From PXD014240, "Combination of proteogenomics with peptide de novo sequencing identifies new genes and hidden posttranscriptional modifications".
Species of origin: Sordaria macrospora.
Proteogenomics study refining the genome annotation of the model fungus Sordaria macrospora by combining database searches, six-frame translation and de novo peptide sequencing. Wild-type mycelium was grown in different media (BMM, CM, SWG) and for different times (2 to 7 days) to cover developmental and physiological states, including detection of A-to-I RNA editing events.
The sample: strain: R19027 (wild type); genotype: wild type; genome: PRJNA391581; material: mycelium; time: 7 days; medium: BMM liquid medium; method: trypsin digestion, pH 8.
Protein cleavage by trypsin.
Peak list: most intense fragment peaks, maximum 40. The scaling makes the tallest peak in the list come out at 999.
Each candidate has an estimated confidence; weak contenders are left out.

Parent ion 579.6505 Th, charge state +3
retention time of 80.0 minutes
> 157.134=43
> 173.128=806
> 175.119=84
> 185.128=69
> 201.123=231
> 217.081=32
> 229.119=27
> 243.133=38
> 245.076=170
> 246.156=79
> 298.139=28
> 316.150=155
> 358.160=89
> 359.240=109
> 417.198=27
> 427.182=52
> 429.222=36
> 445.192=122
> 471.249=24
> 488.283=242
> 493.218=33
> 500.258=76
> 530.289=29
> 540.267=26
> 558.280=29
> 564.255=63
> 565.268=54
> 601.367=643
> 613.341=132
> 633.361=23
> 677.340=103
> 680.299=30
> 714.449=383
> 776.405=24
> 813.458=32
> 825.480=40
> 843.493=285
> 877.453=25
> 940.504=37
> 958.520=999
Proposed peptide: LALYTAVQTVLANGM(+15.99)R
Chance of being right: 90%
Theoretical neutral mass: 1735.9291 Da | Bond coverage: 8 of 15 | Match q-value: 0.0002 | Measured neutral mass: 1735.930 Da | Stretches of unproven order: L1-A2, L3-A6, V7-Q8, N13-M15
Ions assigned:
| m/z | ion |
|---|---|
| 157.13 | a2 |
| 175.12 | y1 |
| 185.13 | b2 |
| 429.22 | y4-64 |
| 493.22 | y4 |
| 500.26 | y5-64 |
| 564.26 | y5 |
| 613.34 | y6-64 |
| 633.36 | b6 |
| 677.34 | y6 |
| 776.41 | y7 |
| 813.46 | y8-64 |
| 877.45 | y8 |